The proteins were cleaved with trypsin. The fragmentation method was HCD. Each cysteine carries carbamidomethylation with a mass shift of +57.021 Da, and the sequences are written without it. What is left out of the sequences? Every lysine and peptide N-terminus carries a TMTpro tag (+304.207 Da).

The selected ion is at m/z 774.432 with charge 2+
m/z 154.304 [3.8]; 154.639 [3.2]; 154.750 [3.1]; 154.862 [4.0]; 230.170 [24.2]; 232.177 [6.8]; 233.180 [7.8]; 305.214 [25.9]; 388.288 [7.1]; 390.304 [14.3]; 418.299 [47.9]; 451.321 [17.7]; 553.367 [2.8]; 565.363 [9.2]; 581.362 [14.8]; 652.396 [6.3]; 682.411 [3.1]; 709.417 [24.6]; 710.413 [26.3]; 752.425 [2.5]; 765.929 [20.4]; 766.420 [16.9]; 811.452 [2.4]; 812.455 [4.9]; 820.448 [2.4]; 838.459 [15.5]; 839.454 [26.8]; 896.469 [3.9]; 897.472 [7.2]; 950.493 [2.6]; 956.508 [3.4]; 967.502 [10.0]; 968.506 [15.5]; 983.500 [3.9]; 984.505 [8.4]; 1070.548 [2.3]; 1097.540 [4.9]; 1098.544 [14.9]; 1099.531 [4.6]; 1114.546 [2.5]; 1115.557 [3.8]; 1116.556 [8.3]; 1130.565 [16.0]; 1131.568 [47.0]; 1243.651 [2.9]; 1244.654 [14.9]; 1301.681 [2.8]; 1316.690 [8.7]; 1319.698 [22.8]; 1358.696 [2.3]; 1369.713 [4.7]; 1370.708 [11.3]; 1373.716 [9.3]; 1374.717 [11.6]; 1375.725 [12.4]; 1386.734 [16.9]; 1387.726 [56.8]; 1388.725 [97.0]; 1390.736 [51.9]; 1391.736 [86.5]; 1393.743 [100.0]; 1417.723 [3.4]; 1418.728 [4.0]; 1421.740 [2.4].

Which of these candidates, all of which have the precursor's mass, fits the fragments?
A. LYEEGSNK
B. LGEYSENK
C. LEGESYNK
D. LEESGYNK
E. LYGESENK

The answer is A. b and y ions with a match: 13 for A, 6 for B, 7 for C, 7 for D and 8 for E.

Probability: 0.99
Labelled peaks: 451.321 -> y1, 565.363 -> y2, 652.396 -> y3, 709.417 -> y4, 838.459 -> y5, 967.502 -> y6, 1130.565 -> y7, 418.299 -> b1, 581.362 -> b2, 839.454 -> b4, 896.469 -> b5, 983.500 -> b6, 1097.540 -> b7, 820.448 -> y5-18, 390.304 -> a1, 553.367 -> a2, 682.411 -> a3, 811.452 -> a4, 305.214 -> tag ion